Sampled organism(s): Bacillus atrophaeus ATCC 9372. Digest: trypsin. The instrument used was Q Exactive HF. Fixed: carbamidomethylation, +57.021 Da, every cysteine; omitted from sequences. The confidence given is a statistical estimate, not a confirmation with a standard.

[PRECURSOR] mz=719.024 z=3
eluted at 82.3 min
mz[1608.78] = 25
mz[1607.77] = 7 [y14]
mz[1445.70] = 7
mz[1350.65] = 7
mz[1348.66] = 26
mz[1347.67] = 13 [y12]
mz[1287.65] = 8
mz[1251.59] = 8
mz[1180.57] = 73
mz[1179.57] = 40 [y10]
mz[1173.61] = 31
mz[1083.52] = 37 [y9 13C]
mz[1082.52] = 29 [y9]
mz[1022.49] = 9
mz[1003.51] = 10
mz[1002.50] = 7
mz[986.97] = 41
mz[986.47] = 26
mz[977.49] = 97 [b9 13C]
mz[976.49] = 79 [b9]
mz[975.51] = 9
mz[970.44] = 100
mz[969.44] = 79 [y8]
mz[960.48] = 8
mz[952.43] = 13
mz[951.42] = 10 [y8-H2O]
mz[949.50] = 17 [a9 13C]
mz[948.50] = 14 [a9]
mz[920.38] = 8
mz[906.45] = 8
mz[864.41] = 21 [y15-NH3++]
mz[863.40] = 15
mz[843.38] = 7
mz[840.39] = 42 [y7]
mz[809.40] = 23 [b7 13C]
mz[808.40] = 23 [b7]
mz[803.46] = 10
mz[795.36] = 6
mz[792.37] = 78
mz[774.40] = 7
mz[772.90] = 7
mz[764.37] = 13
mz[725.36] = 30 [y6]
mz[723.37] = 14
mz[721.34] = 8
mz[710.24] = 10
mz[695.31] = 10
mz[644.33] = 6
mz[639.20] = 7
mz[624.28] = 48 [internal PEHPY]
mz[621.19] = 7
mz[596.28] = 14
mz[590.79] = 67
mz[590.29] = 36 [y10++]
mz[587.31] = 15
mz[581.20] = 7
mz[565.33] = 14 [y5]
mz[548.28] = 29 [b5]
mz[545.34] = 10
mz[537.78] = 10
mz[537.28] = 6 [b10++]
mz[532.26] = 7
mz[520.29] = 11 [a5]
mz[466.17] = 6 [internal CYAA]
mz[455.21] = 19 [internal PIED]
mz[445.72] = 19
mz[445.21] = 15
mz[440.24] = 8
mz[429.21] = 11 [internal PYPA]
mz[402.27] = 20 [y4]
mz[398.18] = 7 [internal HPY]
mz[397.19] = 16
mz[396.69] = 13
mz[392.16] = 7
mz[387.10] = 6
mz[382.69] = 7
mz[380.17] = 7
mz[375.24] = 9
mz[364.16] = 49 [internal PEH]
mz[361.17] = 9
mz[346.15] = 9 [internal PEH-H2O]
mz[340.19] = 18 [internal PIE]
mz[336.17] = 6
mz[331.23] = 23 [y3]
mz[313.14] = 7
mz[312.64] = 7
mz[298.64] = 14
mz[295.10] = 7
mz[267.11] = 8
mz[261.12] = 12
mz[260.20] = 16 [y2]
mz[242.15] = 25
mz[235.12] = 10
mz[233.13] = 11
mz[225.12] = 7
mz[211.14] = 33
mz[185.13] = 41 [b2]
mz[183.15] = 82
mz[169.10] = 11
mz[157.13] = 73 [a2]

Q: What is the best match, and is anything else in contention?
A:
* LAPEHPYPAPIEDCYAALK (high, 99%)

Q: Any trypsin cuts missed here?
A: There are none.